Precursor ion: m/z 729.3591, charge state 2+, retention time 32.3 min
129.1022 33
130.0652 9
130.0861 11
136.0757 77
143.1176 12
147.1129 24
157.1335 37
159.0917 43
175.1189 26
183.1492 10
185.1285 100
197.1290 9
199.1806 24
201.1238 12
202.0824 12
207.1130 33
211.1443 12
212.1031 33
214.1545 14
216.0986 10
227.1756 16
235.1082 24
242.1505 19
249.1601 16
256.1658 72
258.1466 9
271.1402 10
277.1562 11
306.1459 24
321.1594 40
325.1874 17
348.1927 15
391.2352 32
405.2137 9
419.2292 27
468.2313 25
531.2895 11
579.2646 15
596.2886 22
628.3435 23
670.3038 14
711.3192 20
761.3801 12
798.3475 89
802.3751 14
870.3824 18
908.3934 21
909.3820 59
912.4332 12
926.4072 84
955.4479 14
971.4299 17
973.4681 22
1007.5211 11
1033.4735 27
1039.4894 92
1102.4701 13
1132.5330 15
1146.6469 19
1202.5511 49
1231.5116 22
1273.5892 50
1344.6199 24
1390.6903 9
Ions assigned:
* 147.1129 = y1
* 321.1594 = y2
* 468.2313 = y3
* 596.2886 = y4
* 711.3192 = y5
* 798.3475 = y6
* 926.4072 = y7
* 1039.4894 = y8
* 1202.5511 = y9
* 1273.5892 = y10
* 1344.6199 = y11
* 185.1285 = b2
* 256.1658 = b3
* 419.2292 = b4
* 129.1022 = y1-H2O
* 130.0861 = y1-NH3
* 579.2646 = y4-NH3
* 908.3934 = y7-H2O
* 909.3820 = y7-NH3
* 973.4681 = b9-NH3
* 157.1335 = a2
* 391.2352 = a4
* 207.1130 = AY-CO internal
* 214.1545 = LQ-CO internal
* 216.0986 = QS internal
* 235.1082 = AY internal
* 242.1505 = LQ internal
* 249.1601 = YL-CO internal
* 277.1562 = YL internal
* 306.1459 = AAY internal
* 348.1927 = AYL internal
* 405.2137 = YLQ internal
* 136.0757 = immonium Y
Interpretation: IAAYLQSDQFC[Propionamide]K
Posterior probability: 0.90
Modified residues: propionamide on C11
Formula: C65H100N16O20S
Error: +1.1 ppm
Explained intensity: 70%
Cleavages seen: 11 of 11
Organism: Homo sapiens
Neutral mass: 1456.704 Da

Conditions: The sample under study is from Homo sapiens. Experimental condition: strain: HEK-293T; material: cells; genotype: Flag-CDK4 overexpression; treatment: anti-Flag immunoprecipitation; time: 48 h after transfection; extract: Flag M2-agarose pull-down, SDS-PAGE. Digestion: trypsin. Measured on Orbitrap Fusion Lumos (HCD).